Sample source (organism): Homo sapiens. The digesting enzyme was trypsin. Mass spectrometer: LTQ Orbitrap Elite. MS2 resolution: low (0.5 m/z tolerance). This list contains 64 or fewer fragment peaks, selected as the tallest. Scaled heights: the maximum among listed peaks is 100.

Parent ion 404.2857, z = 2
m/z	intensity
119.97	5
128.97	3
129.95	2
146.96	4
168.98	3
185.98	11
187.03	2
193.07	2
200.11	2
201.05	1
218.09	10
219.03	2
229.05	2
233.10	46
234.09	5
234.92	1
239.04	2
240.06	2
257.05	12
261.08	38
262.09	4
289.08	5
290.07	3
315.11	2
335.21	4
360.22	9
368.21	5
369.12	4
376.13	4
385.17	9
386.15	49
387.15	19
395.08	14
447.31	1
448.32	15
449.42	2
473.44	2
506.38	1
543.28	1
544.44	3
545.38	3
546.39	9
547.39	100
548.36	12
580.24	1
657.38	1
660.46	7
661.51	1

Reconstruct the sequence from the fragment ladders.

The precursor ion (m/z 404.2857, charge 2+) has a neutral mass of 806.557 Da.

y series from the C-terminal end, starting value H2O + H+ (19.018):
y 335.21: +316.19 = a gap that this step does not resolve
y 448.32: +113.11 = L/I
y 547.39: +99.07 = V
y 660.46: +113.07 = L/I
Last y -> MH+ (whole peptide): 147.10 = F

b series, N-terminal residue first, counted from a proton (1.007):
b2 261.08: +260.07 = a gap that could be E + M, or F + L/I, or L/I + M(+15.99), or P + Y
b3 360.22: +99.14 = V
b4 473.44: +113.22 = L/I
b5 544.44: +71.00 = A
b6 657.38: +112.94 = L/I
Remainder from the last b ion to MH+ minus water: 132.17 = a gap that this step does not resolve

So far the sequence reads FLVLAL(132.17 Da), with masses in place of the unread parts. Mass does not tell L from I, so L stands for either.

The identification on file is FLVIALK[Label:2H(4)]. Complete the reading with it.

132.17: K[Label:2H(4)], 132.120 by calculation
Total: 806.557 Da calculated, 806.557 Da from the precursor.

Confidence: 0.99
Ion assignments: {"a2": 233.10, "b2": 261.08, "y3": 335.21, "b3": 360.22, "precursor-H2O++": 395.08, "y4": 448.32, "y4 13C": 449.42, "b4": 473.44, "b5": 544.44, "y5": 547.39, "y5 13C": 548.36, "b6": 657.38, "y6": 660.46, "y6 13C": 661.51}